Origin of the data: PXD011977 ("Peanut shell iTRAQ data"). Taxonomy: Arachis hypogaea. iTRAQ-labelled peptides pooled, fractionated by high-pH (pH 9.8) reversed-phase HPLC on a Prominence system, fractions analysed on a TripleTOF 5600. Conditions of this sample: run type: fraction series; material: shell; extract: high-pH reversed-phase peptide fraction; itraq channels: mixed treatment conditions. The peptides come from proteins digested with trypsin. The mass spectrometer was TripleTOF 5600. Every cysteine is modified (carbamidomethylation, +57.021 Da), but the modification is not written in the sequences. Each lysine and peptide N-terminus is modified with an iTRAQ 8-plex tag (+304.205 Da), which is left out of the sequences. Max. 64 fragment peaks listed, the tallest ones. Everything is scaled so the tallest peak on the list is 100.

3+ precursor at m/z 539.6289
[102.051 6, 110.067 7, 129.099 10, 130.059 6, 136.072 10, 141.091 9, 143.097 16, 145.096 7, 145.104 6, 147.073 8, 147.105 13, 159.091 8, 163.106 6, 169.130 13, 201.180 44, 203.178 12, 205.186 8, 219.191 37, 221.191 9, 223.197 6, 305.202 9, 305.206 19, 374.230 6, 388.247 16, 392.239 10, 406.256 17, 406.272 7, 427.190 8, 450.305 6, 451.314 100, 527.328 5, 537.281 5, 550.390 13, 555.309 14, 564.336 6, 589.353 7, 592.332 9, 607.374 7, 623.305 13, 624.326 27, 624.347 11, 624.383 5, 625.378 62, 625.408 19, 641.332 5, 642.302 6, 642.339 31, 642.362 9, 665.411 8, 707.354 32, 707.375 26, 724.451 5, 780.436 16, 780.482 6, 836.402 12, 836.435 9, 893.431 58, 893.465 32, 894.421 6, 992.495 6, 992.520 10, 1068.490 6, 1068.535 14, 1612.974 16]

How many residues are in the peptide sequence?
Peptide length = 9 residues.

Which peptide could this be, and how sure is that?
TWDEGVSSK
How sure: 0.99
Other candidates: none

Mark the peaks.
159.091 -> immonium W; 406.256 -> b1; 451.314 -> y1; 564.336 -> a2; 592.332 -> b2; 607.374 -> y3-H2O; 625.378 -> y3; 707.375 -> b3; 724.451 -> y4; 836.402 -> b4; 893.431 -> b5; 893.465 -> y6-NH3; 992.495 -> b6

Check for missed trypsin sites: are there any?
No missed sites.

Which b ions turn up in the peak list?
b1, b2, b3, b4, b5 and b6.

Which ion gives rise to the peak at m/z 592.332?
m/z 592.332 = b2; the first 2 residues (TW), charge 1+.